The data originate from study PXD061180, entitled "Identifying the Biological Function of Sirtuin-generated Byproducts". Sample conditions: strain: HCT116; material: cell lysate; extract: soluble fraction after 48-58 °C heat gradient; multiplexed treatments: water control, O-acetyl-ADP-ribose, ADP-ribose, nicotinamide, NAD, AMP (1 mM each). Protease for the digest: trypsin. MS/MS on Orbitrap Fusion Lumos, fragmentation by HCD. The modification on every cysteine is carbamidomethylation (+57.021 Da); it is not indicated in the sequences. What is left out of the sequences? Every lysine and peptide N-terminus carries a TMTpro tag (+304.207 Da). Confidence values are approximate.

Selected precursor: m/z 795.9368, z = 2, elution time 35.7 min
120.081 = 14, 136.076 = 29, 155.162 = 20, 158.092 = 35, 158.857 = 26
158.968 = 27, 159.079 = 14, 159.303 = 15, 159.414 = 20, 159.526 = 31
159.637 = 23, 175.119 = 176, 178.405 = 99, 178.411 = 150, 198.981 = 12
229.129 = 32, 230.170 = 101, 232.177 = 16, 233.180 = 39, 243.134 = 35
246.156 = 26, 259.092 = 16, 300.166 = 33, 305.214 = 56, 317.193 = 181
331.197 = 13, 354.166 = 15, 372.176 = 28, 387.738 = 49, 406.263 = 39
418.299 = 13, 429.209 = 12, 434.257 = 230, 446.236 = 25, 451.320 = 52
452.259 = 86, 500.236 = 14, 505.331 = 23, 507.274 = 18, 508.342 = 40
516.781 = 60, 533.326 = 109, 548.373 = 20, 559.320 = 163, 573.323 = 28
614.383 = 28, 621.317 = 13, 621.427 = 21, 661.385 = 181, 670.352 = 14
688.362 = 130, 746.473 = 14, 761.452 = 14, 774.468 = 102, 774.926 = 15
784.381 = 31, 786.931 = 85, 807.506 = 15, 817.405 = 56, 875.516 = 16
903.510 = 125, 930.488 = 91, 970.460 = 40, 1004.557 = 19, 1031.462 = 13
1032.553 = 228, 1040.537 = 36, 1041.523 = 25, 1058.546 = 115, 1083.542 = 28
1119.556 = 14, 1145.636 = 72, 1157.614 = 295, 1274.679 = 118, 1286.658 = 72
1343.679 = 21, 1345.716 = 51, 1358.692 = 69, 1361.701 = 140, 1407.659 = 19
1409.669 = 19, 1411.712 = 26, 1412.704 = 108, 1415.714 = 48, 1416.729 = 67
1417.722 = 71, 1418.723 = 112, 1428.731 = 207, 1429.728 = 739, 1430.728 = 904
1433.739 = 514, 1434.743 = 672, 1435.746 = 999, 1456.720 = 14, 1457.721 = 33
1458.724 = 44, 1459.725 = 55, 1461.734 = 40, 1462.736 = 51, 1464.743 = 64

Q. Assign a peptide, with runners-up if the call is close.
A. EVQLEELEAAR (prob. 0.99)

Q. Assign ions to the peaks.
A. y10 (1157.614); b1 (434.257); b6 (1032.553); y3 (317.193); b3 (661.385); y1 (175.119); y5 (559.320); y6 (688.362); b5 (903.510); b8 (1274.679); y9 (1058.546); b2 (533.326); b4 (774.468); y8 (930.488); precursor-H2O 2+ (786.931); b7 (1145.636); y7 (817.405); intact tag (305.214); b9 (1345.716); a1 (406.263); y9-H2O (1040.537); y1-NH3 (158.092); y3-NH3 (300.166); y2-NH3 (229.129); internal-LEE (372.176); y2 (246.156); y9-NH3 (1041.523); y4 (446.236); a2 (505.331); a6 (1004.557); a5 (875.516); internal-LEE-H2O (354.166); internal-QLEE (500.236); a4 (746.473); y6-H2O (670.352); y4-NH3 (429.209)

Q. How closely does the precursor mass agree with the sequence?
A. Calc. m/z 795.9365, error +0.3 ppm.